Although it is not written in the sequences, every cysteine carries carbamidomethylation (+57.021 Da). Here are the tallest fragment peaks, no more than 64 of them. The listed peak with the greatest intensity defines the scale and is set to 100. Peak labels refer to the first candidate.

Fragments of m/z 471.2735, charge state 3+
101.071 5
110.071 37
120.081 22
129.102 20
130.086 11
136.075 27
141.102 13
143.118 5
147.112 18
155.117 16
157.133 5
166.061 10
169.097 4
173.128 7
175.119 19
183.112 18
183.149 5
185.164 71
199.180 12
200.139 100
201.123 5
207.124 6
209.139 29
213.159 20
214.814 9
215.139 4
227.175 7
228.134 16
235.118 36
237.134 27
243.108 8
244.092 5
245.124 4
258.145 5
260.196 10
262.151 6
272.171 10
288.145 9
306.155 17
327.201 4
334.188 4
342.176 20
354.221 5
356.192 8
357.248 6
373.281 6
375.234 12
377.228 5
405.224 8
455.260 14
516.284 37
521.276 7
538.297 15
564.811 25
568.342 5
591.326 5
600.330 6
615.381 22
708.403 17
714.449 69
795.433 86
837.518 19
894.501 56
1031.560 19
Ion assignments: 175.119 -> y1 +R, 262.151 -> y2 +S, 375.234 -> y3 +L, 538.297 -> y4 +Y, 708.403 -> y6 +GI, 795.433 -> y7 +S, 894.501 -> y8 +V, 1031.560 -> y9 +H, 516.284 -> y9(2+), 564.811 -> y10(2+) +P, 600.330 -> y11(2+) +A, 213.159 -> b2 +IV, 245.124 -> y2-NH3, 521.276 -> y4-NH3, 591.326 -> y11-H2O(2+), 185.164 -> a2, 141.102 -> int. AP-CO, 169.097 -> int. AP, 173.128 -> int. LS-CO, 183.112 -> int. LS-H2O, 201.123 -> int. LS, 207.124 -> int. PH-CO, 209.139 -> int. HV-CO, 235.118 -> int. PH, 237.134 -> int. HV, 258.145 -> int. SGI, 306.155 -> int. APH, 334.188 -> int. PHV, 405.224 -> int. VAPH, 110.071 -> immonium H, 136.075 -> immonium Y
Assignment: IVAPHVSGIYLSR (50%); or LVAPHVSGIYLSR (50%)
These differ only by I and L, which have the same mass.

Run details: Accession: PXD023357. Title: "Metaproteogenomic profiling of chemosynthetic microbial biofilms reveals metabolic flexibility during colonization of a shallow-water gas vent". Recorded for this sample: organism: microbial mat metagenome (Epsilon- and Gammaproteobacteria); material: filamentous microbial biofilm; setting: shallow-water marine gas vent, about 3 m depth; extract: total protein, Laemmli buffer and urea, in-gel trypsin digest; method: label-free nanoLC-MS/MS, C18, Q Exactive HF, data-dependent acquisition. Digestion of the proteins employed trypsin.